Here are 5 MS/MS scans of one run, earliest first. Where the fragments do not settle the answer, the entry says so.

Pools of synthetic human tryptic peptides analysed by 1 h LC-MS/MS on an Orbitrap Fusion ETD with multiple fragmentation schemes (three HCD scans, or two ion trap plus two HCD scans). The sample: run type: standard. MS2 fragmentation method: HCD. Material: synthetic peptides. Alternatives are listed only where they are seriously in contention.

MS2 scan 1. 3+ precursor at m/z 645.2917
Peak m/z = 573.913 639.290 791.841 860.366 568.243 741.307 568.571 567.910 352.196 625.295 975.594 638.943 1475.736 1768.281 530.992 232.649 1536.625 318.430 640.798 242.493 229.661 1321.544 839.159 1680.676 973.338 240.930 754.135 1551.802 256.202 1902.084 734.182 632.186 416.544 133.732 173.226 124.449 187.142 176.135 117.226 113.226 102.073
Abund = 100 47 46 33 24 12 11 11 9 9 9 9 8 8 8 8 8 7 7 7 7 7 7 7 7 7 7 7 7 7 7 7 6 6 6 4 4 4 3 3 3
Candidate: TIHTGEKPC(+57.02)KC(+57.02)EEC(+57.02)GK (60%)
Precursor neutral mass: 1932.853 Da
Fragment matches:
187.14: a(2)
352.20: b(3)
573.91: y(14) 3+
639.29: precursor-H2O 3+
741.31: y(12) 2+
791.84: y(13) 2+
860.37: y(14) 2+

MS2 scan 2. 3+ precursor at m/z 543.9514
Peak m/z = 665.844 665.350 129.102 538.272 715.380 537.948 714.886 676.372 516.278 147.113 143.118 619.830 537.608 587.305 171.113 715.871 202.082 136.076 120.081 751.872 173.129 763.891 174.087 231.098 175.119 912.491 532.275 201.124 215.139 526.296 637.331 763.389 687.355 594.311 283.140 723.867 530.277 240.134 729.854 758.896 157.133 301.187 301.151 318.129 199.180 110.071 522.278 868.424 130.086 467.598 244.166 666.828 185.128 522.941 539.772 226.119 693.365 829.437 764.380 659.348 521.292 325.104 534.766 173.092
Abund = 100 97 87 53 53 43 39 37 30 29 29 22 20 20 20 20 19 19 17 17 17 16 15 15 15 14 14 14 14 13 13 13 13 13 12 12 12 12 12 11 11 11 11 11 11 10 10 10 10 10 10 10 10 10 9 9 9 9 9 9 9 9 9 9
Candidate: NSVGVNGDGKSFLHAK (90%)
Bonds covered: 4 of 15
Precursor neutral mass: 1628.832 Da
Fragment matches:
110.07: imm H
120.08: imm F
129.10: y(1)-H2O
130.09: y(1)-NH3
147.11: y(1)
174.09: a(2)
201.12: y(2)-NH3
202.08: b(2)
283.14: b(3)-H2O
301.15: b(3)
537.95: precursor-H2O 3+
538.27: precursor-NH3 3+
587.31: y(11) 2+
665.35: y(13) 2+
714.89: y(14) 2+

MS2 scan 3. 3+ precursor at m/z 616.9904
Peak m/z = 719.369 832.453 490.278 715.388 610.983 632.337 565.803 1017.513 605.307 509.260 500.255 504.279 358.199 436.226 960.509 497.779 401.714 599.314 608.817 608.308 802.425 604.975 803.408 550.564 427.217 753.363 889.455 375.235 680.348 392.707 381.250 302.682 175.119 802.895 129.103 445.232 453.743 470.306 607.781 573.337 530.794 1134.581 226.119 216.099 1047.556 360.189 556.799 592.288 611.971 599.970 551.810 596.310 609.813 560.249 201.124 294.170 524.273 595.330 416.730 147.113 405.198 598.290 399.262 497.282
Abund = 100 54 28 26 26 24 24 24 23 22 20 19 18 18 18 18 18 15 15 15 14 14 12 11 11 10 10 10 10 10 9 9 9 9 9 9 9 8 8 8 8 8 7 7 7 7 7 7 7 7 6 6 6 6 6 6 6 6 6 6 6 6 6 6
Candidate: VRSFPQSSQLSQETVR (99%)
Bonds covered: 11 of 15
Precursor neutral mass: 1847.949 Da
Fragment matches:
175.12: y(1)
201.12: internal LS
216.10: internal QS
226.12: internal PQ
294.17: b(5) 2+
358.20: b(6) 2+
360.19: y(6) 2+
375.24: y(3)
392.71: b(7)-H2O 2+
401.71: b(7) 2+
416.73: y(7) 2+
436.23: b(8)-H2O 2+
445.23: b(8) 2+
490.28: b(4)
500.26: b(9)-H2O 2+
504.28: y(4)
509.26: b(9) 2+
524.27: y(9) 2+
556.80: b(10)-H2O 2+
565.80: b(10) 2+
610.98: precursor-H2O 3+
632.34: y(5)
680.35: y(12) 2+
715.39: b(6)
719.37: y(6)
802.43: b(7)
832.45: y(7)
889.46: b(8)
960.51: y(8)
1017.51: b(9)
1134.58: y(10)

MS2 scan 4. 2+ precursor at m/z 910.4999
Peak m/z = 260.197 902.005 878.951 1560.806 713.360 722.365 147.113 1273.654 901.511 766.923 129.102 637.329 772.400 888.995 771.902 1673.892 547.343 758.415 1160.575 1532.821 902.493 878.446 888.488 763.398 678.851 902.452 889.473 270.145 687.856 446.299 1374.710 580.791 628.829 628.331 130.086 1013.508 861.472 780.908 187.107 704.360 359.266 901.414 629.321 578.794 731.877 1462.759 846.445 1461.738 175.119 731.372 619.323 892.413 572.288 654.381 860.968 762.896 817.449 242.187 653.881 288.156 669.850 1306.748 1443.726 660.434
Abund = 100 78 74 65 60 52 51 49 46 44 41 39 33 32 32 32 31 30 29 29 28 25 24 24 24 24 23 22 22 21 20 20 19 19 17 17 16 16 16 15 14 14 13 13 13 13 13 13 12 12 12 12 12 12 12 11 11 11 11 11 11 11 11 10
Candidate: VSTPENRQTFITSVIK (99%)
Bonds covered: 11 of 15
Precursor neutral mass: 1818.985 Da
Fragment matches:
129.10: y(1)-H2O
130.09: y(1)-NH3
147.11: y(1)
187.11: b(2)
242.19: y(2)-H2O
260.20: y(2)
270.15: b(3)-H2O
288.16: b(3)
359.27: y(3)
446.30: y(4)
547.34: y(5)
580.79: b(10) 2+
628.33: b(11)-H2O 2+
628.83: b(11)-H2O 2+ isotope
637.33: b(11) 2+
653.88: y(11) 2+
654.38: y(11) 2+ isotope
660.43: y(6)
678.85: b(12)-H2O 2+
687.86: b(12) 2+
722.37: b(13)-H2O 2+
731.37: b(13) 2+
731.88: b(13) 2+ isotope
758.42: y(13)-NH3 2+
766.92: y(13) 2+
771.90: b(14)-H2O 2+
772.40: b(14)-NH3 2+
780.91: b(14) 2+
817.45: y(14) 2+
860.97: y(15) 2+
861.47: y(15) 2+ isotope
1013.51: b(9)
1160.58: b(10)
1273.65: b(11)
1306.75: y(11)
1374.71: b(12)
1443.73: b(13)-H2O
1461.74: b(13)
1560.81: b(14)
1673.89: b(15)

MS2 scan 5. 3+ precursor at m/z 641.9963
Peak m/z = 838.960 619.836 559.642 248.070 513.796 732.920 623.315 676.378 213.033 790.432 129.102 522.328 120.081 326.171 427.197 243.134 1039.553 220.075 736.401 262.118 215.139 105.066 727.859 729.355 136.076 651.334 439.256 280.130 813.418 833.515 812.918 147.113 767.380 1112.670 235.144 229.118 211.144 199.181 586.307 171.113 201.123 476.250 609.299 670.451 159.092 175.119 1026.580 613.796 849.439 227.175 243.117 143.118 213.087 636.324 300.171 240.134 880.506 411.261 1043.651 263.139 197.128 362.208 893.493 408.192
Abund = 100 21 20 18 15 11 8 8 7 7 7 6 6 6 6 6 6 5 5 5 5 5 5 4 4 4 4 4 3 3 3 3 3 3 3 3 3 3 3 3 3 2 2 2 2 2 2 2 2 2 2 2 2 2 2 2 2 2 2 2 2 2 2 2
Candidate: SC(+57.02)PDLLPDWPLERLGR (90%)
Bonds covered: 7 of 15
Precursor neutral mass: 1922.967 Da
Fragment matches:
143.12: internal LG-CO
159.09: imm W
171.11: internal LG
175.12: y(1)
199.18: internal LL-CO
201.12: internal DL-CO
211.14: internal LP
213.09: internal PD
215.14: internal LE-CO
220.08: a(2)
227.18: internal LL
229.12: internal DL
243.13: internal LE
248.07: b(2)
326.17: internal PDL
439.26: internal PDLL
513.80: y(8) 2+
559.64: y(14) 3+
609.30: internal PDWPL
619.84: y(10) 2+
636.32: precursor-NH3 3+
651.33: internal PDLLPD
676.38: y(11) 2+
732.92: y(12) 2+
790.43: y(13) 2+
838.96: y(14) 2+
1026.58: y(8)